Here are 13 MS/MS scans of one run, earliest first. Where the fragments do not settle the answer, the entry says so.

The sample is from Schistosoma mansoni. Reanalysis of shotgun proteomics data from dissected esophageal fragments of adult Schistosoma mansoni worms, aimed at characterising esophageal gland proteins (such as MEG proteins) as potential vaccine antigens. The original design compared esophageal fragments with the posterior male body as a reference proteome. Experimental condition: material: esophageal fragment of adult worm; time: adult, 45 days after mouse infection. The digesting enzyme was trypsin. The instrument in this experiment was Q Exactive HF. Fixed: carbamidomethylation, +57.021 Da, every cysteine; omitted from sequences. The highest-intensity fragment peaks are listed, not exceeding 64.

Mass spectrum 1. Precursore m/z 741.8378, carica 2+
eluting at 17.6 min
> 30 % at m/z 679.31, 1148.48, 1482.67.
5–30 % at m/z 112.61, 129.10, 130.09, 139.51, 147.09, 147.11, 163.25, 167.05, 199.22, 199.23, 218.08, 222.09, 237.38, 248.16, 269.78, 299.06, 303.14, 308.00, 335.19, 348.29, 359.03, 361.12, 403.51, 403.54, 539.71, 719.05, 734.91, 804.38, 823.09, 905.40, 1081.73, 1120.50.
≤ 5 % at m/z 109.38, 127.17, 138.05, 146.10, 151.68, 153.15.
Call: YRETEPENESTK - fairly high
Explained peaks: y1-H2O (129.10); y1-NH3 (130.09); y1 (147.11); y2 (248.16); b2-NH3 (303.14); y3 (335.19); b5 (679.31); y7 (804.38); b7 (905.40); b9 (1148.48); parent (1482.67)

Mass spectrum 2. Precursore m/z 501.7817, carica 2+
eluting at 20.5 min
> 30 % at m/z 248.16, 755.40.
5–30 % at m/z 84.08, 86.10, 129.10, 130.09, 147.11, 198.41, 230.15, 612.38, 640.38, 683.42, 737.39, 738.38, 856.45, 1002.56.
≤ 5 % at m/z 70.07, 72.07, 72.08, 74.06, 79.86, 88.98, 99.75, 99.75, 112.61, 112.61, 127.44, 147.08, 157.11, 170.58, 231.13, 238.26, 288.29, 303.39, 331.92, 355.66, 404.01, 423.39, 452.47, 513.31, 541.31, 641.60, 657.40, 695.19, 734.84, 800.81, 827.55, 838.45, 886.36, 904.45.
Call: RPLSSVDTK - high
Explained peaks: immonium P (70.07); immonium V (72.08); immonium T (74.06); immonium K-NH3 (84.08); immonium L/I (86.10); y1-H2O (129.10); y1-NH3 (130.09); y1 (147.11); y2-H2O (230.15); y2-NH3 (231.13); y2 (248.16); a5 (513.31); b5 (541.31); a6 (612.38); b6 (640.38); b7-H2O (737.39); b7-NH3 (738.38); b7 (755.40); b8-H2O (838.45); b8 (856.45); parent (1002.56)

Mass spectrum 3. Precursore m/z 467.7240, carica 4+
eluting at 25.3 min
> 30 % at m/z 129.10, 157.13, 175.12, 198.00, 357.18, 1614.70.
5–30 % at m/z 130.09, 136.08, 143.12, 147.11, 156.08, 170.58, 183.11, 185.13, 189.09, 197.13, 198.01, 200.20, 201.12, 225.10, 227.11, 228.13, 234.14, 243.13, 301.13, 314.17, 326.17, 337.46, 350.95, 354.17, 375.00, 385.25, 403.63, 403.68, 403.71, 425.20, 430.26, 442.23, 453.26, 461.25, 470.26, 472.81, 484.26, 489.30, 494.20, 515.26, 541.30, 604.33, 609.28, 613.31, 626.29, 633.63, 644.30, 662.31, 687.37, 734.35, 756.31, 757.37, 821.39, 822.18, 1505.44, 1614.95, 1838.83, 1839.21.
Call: VQELALSGSDSHESGSHK - fairly high
Explained peaks: y1-H2O (129.10); y1-NH3 (130.09); y1 (147.11); b2 (228.13); b3 (357.18); b4 (470.26); y5 (515.26); b5 (541.30); y6-H2O (626.29); y6 (644.30)

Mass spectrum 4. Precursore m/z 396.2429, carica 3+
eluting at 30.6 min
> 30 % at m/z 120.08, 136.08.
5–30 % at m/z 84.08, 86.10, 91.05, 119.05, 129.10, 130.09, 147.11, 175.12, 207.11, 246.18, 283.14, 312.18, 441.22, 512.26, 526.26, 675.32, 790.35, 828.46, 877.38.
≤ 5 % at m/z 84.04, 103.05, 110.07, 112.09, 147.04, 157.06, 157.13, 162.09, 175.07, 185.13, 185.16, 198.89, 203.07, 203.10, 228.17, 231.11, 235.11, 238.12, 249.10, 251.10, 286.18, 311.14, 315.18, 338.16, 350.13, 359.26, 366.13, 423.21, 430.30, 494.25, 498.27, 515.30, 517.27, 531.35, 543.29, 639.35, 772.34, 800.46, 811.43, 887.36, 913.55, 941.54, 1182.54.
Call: KREELTAIVK - high
Explained peaks: immonium E-H2O (84.04); immonium K-NH3 (84.08); immonium L/I (86.10); immonium R-NH3 (112.09); y1-H2O (129.10); y1-NH3 (130.09); y1 (147.11); y2-H2O (228.17); y2 (246.18); y3 (359.26); y4 (430.30); a4 (515.30); b4-NH3 (526.26); y5 (531.35); b4 (543.29); b5-NH3 (639.35); a7 (800.46); b7-NH3 (811.43); b7 (828.46); a8 (913.55); b8 (941.54)
Likely interfering peptide: YFSDYAEHR/3 at m/z 396.51, with y1 (175.12); b2 (311.14); y2 (312.18); y3 (441.22); y4 (512.26); y5 (675.32); y6 (790.35); y7 (877.38)

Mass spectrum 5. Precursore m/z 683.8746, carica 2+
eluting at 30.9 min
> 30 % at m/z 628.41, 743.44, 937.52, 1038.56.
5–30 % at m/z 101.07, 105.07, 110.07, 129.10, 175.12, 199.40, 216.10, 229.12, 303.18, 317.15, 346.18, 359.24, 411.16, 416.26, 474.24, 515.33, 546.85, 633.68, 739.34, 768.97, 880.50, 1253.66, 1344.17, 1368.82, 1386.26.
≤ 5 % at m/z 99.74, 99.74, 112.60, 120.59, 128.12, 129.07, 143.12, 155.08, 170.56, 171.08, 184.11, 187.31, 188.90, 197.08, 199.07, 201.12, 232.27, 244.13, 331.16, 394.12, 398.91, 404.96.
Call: ISQTGHDIVLQR - high
Explained peaks: immonium Q (101.07); immonium H (110.07); y1 (175.12); b2 (201.12); int. SQ (216.10); int. DI (229.12); y2 (303.18); int. SQT (317.15); int. TGHD (411.16); y3 (416.26); y4 (515.33); y5 (628.41); b7 (739.34); y6 (743.44); y7 (880.50); y8 (937.52); y9 (1038.56); y11 (1253.66)

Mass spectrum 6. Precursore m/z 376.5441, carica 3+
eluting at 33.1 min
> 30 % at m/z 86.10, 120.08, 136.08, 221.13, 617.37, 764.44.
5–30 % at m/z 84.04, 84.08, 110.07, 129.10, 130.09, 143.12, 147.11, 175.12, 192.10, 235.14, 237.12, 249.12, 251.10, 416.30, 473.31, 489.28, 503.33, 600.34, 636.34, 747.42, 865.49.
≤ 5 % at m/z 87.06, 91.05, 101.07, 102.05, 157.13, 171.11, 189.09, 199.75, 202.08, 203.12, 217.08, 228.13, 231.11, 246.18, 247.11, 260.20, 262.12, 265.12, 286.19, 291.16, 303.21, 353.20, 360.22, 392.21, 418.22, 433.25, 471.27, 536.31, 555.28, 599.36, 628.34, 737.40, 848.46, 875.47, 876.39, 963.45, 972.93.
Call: VYTFNSIRK - high
Explained peaks: immonium K-NH3 (84.08); immonium L/I (86.10); immonium N (87.06); immonium F (120.08); y1-H2O (129.10); y1-NH3 (130.09); immonium Y (136.08); y1 (147.11); int. TF-CO (221.13); int. TF-H2O (231.11); a2 (235.14); int. YT-CO (237.12); int. YT-H2O (247.11); int. TF (249.12); int. FN (262.12); int. YT (265.12); y2-NH3 (286.19); y2 (303.21); y3 (416.30); y7^2+ (433.25); int. NSIR (471.27); y4 (503.33); y5-H2O (599.36); y5-NH3 (600.34); y5 (617.37); y6-NH3 (747.42); y6 (764.44); y7-NH3 (848.46); y7 (865.49)

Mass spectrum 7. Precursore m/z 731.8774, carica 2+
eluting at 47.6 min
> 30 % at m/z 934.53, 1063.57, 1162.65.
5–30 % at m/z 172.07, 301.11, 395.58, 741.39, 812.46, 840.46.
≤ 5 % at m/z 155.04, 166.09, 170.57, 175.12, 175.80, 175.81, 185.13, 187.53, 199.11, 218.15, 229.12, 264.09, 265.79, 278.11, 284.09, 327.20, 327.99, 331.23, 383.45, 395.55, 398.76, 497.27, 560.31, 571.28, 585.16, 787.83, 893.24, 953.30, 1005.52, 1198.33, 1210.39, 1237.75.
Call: NGEVEPTYSVVIR - fairly high
Explained peaks: b2-NH3 (155.04); b2 (172.07); y1 (175.12); int. PT (199.11); int. EV (229.12); b3-NH3 (284.09); b3 (301.11); y8 (934.53); y9 (1063.57); y10 (1162.65)

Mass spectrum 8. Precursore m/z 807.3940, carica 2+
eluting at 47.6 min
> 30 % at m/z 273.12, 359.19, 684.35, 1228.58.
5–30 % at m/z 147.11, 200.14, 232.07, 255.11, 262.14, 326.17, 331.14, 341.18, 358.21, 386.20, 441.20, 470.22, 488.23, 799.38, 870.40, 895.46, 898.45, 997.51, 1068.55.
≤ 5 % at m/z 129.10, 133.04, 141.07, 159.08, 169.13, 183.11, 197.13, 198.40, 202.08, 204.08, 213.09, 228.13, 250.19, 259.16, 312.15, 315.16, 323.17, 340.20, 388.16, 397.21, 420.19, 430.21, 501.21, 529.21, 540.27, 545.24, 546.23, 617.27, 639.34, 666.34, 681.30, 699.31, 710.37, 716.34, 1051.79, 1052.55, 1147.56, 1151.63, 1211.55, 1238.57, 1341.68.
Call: ASNICAVVDPVEPDK - high
Explained peaks: y1-H2O (129.10); immonium C(cam) (133.04); b2-H2O (141.07); y1 (147.11); b2 (159.08); int. PV-CO (169.13); int. PV (197.13); int. NI-CO (200.14); int. SN (202.08); int. CA-CO (204.08); int. DP (213.09); int. NI (228.13); int. CA (232.07); b3-H2O (255.11); y2 (262.14); b3 (273.12); int. VDP (312.15); int. SNI (315.16); int. PVE (326.17); int. CAV (331.14); y3-H2O (341.18); a4 (358.21); y3 (359.19); b4 (386.20); int. NIC (388.16); int. CAVV (430.21); int. DPVE (441.20); y4-H2O (470.22); y4 (488.23); b5-NH3 (529.21); b5 (546.23); b6 (617.27); y6-H2O (666.34); y6 (684.35); b7-NH3 (699.31); b7 (716.34); y7 (799.38); y8 (898.45); y9 (997.51); y10 (1068.55); y11 (1228.58); b12-NH3 (1238.57)

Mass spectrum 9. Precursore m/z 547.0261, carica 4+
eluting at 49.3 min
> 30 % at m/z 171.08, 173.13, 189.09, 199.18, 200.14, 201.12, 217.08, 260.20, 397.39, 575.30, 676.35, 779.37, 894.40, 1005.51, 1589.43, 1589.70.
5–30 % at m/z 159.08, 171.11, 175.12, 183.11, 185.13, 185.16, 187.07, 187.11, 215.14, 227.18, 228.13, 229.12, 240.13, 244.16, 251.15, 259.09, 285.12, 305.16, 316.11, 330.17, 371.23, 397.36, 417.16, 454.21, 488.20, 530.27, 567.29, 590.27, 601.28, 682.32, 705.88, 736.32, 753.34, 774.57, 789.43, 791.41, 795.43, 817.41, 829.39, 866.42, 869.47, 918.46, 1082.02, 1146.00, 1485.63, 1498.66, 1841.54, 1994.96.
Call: TDLLKEDDIHSEITGEEIK - fairly high
Explained peaks: a2 (189.09); b2 (217.08); y2 (260.20); int. GEE (316.11); b3 (330.17); y3-H2O (371.23); int. TGEE (417.16); int. KEDD (488.20); y5 (575.30); y6 (676.35); y7 (789.43); y9 (1005.51)

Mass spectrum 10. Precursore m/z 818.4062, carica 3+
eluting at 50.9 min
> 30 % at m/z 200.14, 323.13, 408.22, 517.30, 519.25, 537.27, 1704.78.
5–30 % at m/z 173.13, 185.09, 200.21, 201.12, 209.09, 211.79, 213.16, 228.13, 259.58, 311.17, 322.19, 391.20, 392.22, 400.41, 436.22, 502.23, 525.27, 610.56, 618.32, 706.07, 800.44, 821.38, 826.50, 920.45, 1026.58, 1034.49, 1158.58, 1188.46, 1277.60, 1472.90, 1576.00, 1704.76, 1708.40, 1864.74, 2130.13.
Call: (pyro)-QPNITVLPSNEDKNVSGCPSSVK - fairly high
Explained peaks: int. TV-CO (173.13); int. PS (185.09); int. NI-CO (200.14); int. TV (201.12); b2 (209.09); int. VL (213.16); int. NI (228.13); b3 (323.13); a4 (408.22); b4 (436.22); y5 (517.30); b5-H2O (519.25); b5 (537.27); b6-H2O (618.32); y8 (821.38); y9 (920.45); y10 (1034.49); b11-H2O (1158.58); y12 (1277.60); y16 (1704.78)

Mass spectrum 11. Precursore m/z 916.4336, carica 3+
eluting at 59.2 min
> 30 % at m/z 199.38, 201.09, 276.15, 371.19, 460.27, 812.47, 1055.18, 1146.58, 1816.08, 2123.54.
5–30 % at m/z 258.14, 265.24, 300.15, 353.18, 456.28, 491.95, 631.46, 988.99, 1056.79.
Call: GIEALVSSADENTDEATQAQQEAIEK - low
Explained peaks: y2-H2O (258.14); y2 (276.15); b3 (300.15); b4-H2O (353.18); b4 (371.19); y4 (460.27)

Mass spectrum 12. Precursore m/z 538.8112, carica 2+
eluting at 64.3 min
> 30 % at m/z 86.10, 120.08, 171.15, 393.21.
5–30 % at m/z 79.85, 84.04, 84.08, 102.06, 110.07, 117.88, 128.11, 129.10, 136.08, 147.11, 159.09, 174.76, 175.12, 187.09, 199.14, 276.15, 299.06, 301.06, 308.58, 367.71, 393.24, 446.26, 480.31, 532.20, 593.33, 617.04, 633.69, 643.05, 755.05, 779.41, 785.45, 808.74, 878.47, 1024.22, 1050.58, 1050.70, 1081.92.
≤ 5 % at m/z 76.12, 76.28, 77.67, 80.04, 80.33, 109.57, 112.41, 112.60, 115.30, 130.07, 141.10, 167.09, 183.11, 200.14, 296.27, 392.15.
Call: VVVWFGLEK - high
Explained peaks: immonium E-H2O (84.04); immonium K-NH3 (84.08); immonium L/I (86.10); immonium E (102.06); immonium F (120.08); y1-H2O (129.10); y1 (147.11); immonium W (159.09); a2 (171.15); b2 (199.14); y2 (276.15); y4 (446.26); y5 (593.33); y6 (779.41); y7 (878.47)

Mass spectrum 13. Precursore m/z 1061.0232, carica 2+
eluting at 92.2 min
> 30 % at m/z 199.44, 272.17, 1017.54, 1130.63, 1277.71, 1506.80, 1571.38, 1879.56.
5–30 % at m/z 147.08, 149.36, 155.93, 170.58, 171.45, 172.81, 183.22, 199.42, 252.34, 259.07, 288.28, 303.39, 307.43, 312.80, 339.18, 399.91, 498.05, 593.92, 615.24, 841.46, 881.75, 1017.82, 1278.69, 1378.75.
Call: (pyro)-QM(ox)ENIQTFLNAAVAYGVPR - fairly high
Explained peaks: b2 (259.07); y2 (272.17); b5 (615.24); y10 (1017.54); y11 (1130.63); y12 (1277.71); y13 (1378.75); y14 (1506.80)